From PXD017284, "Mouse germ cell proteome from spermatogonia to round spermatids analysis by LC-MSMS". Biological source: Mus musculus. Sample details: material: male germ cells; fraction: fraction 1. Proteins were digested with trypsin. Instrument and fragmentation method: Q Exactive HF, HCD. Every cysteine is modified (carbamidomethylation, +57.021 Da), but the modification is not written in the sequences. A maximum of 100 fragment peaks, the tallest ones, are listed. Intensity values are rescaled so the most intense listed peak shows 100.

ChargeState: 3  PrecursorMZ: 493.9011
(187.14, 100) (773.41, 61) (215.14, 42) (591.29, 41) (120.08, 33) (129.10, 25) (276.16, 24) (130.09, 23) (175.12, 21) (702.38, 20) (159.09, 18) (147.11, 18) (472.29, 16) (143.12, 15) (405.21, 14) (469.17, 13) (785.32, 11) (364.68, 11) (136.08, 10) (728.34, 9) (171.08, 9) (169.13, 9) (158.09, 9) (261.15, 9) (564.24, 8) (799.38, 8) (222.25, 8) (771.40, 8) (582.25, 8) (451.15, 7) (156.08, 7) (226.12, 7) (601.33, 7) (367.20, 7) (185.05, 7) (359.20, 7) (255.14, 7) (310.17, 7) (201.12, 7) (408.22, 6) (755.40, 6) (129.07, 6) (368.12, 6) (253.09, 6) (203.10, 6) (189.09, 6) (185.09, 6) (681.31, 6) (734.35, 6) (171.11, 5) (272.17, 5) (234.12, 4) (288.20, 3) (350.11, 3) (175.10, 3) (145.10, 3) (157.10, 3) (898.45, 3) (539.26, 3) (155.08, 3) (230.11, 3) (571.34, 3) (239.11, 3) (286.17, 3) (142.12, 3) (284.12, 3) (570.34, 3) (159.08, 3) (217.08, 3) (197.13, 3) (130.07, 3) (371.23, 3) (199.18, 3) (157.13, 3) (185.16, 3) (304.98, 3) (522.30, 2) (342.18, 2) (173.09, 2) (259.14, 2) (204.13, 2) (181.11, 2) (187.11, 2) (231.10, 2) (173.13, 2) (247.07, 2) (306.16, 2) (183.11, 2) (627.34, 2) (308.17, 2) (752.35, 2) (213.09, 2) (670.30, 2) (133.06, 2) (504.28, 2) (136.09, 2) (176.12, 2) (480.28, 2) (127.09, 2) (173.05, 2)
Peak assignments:
175.12 y1
276.16 y2
405.21 y3
591.29 y4
728.34 y5
364.68 y5^2
799.38 y6
898.45 y7
368.12 b3
469.17 b4
582.25 b5
681.31 b6
752.35 b7
158.09 y1-17
259.14 y2-17
350.11 b3-18
451.15 b4-18
564.24 b5-18
734.35 b7-18
308.17 int VAH
159.09 imm. W
Leading candidate: DDHTIVAHWETR - confident, 99%
Modified residues: none
Precursor mass error: -5.9 ppm
Bonds covered: 9 of 11
Order not shown by the fragments: D1-H3